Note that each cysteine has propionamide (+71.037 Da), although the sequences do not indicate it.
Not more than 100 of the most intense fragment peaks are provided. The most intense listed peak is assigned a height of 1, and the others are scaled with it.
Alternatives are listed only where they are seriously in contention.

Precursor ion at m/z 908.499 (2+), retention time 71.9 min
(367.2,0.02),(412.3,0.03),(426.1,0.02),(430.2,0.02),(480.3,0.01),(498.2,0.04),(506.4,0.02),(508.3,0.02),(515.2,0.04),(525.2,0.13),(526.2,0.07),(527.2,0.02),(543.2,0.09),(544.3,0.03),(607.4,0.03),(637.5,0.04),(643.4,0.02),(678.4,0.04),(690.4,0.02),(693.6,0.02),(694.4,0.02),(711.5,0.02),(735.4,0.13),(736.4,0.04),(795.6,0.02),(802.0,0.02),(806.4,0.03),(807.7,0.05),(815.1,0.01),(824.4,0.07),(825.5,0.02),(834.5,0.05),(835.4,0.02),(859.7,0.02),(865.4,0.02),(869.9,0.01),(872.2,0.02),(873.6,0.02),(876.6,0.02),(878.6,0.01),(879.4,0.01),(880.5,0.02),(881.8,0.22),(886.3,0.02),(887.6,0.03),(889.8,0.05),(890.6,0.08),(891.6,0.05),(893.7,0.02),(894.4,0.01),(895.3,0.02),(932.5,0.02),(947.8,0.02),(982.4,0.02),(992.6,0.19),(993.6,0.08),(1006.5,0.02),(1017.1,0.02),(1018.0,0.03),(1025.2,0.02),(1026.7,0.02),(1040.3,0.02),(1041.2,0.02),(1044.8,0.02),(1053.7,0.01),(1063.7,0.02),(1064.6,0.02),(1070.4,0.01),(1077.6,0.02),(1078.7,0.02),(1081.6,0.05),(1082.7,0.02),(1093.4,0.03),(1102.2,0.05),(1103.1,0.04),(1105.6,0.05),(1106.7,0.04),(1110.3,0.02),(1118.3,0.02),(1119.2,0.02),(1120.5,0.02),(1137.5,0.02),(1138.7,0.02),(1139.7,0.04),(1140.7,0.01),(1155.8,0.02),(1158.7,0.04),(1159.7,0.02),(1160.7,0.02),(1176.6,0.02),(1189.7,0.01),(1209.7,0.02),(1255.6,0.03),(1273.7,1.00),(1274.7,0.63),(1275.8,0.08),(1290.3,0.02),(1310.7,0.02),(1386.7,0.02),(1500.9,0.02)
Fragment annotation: 1273.7 = y13+, 1274.7 = y13+ 13C, 992.6 = y10+, 735.4 = y7+, 525.2 = b5-H2O+, 543.2 = b5+, 993.6 = y10+ 13C, 824.4 = b8+, 834.5 = y8+, 1081.6 = b11+, 1105.6 = y11+, 637.5 = y13++, 1158.7 = y12-H2O+, 736.4 = y7+ 13C, 678.4 = y6+, 1106.7 = y11+ 13C, 515.2 = a5+, 1255.6 = y13-H2O+, 412.3 = b4-H2O+, 887.6 = y9-H2O+, 806.4 = b8-H2O+, 544.3 = b5+ 13C, 607.4 = y5+, 1138.7 = b12+, 1386.7 = y14+, 1082.7 = b11+ 13C, 825.5 = b8+ 13C, 835.4 = y8+ 13C, 1176.6 = y12+, 694.4 = b7-NH3+
ID: ESVNIPAISAVGATFALR (secure)
PTMs: none
Chemical formula: C81H134N22O25
Calculated mass: 1814.9890 Da
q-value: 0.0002

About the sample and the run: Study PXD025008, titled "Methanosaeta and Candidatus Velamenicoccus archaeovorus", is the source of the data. Sample details: run type: fraction series; organism: Methanosaeta and Candidatus Velamenicoccus archaeovorus (enrichment culture); material: cells; medium: methanogenic medium with limonene as carbon source; extract: 10 000 S pellet (10kS cells); fraction: gel slice 02. Digestion enzyme: trypsin. Mass spectrometer LTQ Orbitrap Velos, fragmentation CID. Fragments were measured at unit resolution, so match them within 0.5 m/z.